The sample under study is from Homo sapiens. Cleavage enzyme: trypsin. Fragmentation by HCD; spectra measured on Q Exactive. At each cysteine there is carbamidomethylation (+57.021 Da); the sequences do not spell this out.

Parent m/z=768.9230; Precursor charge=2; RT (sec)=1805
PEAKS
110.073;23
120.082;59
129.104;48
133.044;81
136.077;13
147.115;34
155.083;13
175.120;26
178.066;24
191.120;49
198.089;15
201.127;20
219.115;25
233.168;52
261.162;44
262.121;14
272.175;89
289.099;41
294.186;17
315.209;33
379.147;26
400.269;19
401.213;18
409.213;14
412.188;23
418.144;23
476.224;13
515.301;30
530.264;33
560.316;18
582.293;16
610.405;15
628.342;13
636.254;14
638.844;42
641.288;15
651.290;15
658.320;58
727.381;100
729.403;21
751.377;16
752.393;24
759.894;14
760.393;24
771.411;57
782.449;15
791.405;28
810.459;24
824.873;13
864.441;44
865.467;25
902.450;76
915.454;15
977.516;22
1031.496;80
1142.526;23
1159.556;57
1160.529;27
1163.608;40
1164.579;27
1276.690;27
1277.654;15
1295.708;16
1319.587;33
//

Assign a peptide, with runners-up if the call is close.
FIIGELHPDDRPK
Confidence in the match: 0.99

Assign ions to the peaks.
- 147.115: y1
- 400.269: y3
- 515.301: y4
- 727.381: y6
- 864.441: y7
- 977.516: y8
- 1163.608: y10
- 582.293: y10++
- 1276.690: y11
- 638.844: y11++
- 261.162: b2
- 560.316: b5
- 810.459: b7
- 129.104: y1-H2O
- 233.168: a2
- 760.393: precursor-NH3++
- 110.073: imm H
- 120.082: imm F